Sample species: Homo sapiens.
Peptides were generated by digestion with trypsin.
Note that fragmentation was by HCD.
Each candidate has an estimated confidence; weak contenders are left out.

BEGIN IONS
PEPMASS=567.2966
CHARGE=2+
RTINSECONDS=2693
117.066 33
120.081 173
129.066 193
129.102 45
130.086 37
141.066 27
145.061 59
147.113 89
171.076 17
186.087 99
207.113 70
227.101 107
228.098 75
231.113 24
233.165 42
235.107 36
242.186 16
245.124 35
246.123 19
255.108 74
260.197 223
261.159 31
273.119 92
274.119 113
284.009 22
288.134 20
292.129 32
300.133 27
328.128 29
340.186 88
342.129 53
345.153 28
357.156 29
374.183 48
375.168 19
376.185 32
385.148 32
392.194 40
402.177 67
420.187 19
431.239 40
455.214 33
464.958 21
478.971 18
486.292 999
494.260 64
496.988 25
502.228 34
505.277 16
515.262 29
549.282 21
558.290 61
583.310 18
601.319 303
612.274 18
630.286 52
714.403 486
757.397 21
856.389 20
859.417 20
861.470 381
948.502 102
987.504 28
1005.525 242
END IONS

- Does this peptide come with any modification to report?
  None to report.

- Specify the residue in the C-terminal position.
  It is lysine (K).

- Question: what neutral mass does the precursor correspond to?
  1132.579 Da, from (m/z − 1.00728) × 2.

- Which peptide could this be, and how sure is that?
  1) GAGSFLDPEIK [very high, 99%]

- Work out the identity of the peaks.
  {"int(GS-CO)": 117.066, "Imm-F": 120.081, "b2+": 129.066, "y1-H2O+": 129.102, "y1-NH3+": 130.086, "int(GS)": 145.061, "y1+": 147.113, "b3+": 186.087, "int(SF-CO)": 207.113, "int(PE)": 227.101, "int(FL-CO)": 233.165, "int(SF)": 235.107, "y2-H2O+": 242.186, "a4+": 245.124, "b4-H2O+": 255.108, "y2+": 260.197, "int(FL)": 261.159, "b4+": 273.119, "int(GSF-H2O)": 274.119, "int(GSF)": 292.129, "int(PEI)": 340.186, "int(DPE)": 342.129, "int(FLD)": 376.185, "a5+": 392.194, "b5-H2O+": 402.177, "b5+": 420.187, "y7++": 431.239, "int(LDPE)": 455.214, "y4+": 486.292, "y9-H2O++": 494.260, "b6-H2O+": 515.262, "precursor-H2O++": 558.290, "y5-H2O+": 583.310, "y5+": 601.319, "b7-H2O+": 630.286, "y6+": 714.403, "b9-H2O+": 856.389, "y7+": 861.470, "y8+": 948.502, "y9+": 1005.525}